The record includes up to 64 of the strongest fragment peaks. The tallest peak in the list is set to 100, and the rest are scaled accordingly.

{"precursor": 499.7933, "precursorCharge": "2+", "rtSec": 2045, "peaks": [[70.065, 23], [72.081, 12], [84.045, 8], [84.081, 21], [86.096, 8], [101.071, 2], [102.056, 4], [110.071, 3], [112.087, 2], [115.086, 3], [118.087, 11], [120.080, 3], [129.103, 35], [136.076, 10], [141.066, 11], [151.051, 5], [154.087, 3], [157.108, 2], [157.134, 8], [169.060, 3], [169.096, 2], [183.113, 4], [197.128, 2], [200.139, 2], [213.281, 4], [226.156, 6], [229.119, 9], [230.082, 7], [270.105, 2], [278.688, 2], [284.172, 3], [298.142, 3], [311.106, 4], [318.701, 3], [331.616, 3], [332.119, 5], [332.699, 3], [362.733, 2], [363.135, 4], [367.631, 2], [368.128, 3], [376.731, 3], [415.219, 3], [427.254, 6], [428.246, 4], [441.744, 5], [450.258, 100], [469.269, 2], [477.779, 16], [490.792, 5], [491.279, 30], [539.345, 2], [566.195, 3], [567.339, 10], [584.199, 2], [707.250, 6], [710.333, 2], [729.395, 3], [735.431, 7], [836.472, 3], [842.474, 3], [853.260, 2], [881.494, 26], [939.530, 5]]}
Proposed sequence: RLGRTPAEV (near certain, 99%)
Chemical formula: C42H75N15O13; Calculated mass: 997.5669 Da; Matched intensity: 35%; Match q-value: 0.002; Order taken from the database: G3-T5, P6-A7
Peak labels:
70.065  immonium P
72.081  immonium V
84.045  immonium E-H2O
86.096  immonium L/I
102.056  immonium E
112.087  immonium R-NH3
118.087  y1
229.119  y2-H2O
284.172  b5-NH3^2
298.142  internal PAE
332.699  b6-NH3^2
376.731  b7^2
415.219  y4
490.792  precursor-H2O^2
491.279  precursor-NH3^2
567.339  b5-NH3
729.395  y7
735.431  b7-NH3
842.474  y8
881.494  b8

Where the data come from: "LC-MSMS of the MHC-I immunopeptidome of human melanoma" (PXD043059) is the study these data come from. Sample species: Homo sapiens. The sample: extract: MHC class I immunoprecipitated peptides. The experiment did not involve protease digestion of the sample. What were the spectra measured on? orbitrap.